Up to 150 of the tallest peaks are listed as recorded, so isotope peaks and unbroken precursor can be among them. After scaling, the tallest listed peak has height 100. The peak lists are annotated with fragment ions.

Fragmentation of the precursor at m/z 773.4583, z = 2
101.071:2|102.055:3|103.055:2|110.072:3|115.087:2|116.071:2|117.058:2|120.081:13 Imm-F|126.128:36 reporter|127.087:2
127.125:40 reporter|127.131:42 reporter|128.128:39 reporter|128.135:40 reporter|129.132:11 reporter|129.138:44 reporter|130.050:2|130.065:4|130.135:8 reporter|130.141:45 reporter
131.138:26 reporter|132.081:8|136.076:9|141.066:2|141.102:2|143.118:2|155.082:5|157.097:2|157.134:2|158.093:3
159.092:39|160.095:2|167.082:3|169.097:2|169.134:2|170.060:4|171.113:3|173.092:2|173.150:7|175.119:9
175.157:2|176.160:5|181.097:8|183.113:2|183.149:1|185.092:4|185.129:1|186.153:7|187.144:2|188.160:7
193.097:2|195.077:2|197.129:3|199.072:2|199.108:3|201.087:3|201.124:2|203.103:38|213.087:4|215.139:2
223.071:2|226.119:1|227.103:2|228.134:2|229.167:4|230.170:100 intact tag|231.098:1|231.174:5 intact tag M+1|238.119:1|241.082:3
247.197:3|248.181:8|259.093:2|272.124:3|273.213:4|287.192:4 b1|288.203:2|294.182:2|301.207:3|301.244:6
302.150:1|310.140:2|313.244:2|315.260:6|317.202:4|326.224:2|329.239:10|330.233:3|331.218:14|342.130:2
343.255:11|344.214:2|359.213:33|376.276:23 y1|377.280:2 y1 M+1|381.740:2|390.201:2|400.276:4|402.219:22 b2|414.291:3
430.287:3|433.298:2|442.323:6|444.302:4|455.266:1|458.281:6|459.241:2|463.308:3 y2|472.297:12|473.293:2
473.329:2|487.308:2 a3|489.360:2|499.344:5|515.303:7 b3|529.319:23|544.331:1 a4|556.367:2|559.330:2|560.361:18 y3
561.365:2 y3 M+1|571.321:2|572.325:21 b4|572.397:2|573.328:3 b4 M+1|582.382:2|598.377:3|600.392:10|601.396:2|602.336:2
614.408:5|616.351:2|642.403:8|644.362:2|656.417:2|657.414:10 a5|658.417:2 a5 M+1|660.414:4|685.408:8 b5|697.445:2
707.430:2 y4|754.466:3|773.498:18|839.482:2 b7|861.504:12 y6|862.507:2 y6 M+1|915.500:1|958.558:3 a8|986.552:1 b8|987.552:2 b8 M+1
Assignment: [TMT6plex]-GDLGLPGFPSK[TMT6plex] 0.99
Precursor error: +3.4 ppm
Bond coverage: 9 of 10
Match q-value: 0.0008
Precursor neutral mass: 1544.902 Da
Order not fixed by the main ion series: P6-G7

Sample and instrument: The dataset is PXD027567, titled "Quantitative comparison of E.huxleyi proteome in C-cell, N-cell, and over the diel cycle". The sample was sourced from Emiliania huxleyi. The sample was digested using trypsin. Which instrument and fragmentation? Q Exactive HF and HCD.